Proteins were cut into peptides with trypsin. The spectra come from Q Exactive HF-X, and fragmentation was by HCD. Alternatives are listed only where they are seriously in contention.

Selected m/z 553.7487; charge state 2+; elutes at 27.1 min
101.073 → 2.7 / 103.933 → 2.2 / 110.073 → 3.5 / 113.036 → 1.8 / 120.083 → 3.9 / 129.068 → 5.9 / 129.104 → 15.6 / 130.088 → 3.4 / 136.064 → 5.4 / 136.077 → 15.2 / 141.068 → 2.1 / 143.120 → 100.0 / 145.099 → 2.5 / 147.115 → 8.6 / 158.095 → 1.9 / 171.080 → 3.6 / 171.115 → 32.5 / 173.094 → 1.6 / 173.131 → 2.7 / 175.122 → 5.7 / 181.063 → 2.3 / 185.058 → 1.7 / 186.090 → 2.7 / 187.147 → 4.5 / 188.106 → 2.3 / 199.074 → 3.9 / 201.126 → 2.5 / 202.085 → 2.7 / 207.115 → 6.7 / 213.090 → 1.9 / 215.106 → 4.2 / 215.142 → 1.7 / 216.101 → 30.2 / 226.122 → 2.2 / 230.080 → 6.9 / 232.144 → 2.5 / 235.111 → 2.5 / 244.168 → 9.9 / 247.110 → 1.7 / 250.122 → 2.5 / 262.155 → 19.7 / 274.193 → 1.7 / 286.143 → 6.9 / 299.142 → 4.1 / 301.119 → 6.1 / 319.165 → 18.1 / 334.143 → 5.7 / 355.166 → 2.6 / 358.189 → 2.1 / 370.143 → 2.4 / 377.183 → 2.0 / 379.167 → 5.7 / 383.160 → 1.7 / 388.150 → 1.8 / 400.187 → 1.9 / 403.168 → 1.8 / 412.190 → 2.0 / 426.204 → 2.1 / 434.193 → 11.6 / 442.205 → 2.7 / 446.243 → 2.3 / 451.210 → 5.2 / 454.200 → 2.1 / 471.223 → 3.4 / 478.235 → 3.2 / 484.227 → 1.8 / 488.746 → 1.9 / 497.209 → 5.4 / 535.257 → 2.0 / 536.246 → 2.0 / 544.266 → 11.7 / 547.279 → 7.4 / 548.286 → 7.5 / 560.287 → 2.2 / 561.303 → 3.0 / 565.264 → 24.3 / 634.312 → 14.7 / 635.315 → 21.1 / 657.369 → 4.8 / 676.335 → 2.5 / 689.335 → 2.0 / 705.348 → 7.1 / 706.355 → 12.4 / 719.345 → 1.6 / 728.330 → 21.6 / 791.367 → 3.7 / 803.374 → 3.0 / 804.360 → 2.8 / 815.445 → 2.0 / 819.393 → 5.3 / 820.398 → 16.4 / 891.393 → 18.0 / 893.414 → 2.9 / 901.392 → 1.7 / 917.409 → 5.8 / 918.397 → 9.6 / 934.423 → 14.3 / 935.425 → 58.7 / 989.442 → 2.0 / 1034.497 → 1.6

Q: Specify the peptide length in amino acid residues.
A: 9 amino acid residues.

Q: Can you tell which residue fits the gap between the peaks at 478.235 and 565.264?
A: That is a gap of 87.029, so it matches serine (S) (residue mass 87.032).

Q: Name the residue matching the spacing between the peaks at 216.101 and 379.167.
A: The interval measures 163.066 and matches tyrosine (Y), residue mass 163.063.

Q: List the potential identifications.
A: TNYYSTDSR
Est. probability: 0.99

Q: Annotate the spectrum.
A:
y1+ 175.122
y2+ 262.155
y3+ 377.183
y4+ 478.235
y5+ 565.264
y6+ 728.330
y7+ 891.393
b2+ 216.101
b3+ 379.167
y1-NH3+ 158.095
b2-NH3+ 199.074
a2+ 188.106
Y immonium 136.077

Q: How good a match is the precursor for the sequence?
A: That is an error of +13.8 ppm, since the calculated m/z is 553.7411.

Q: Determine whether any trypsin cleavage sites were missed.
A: No, none.

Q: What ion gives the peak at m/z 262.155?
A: m/z 262.155 is identified as y2+, representing the last 2 residues (SR), charge 1+.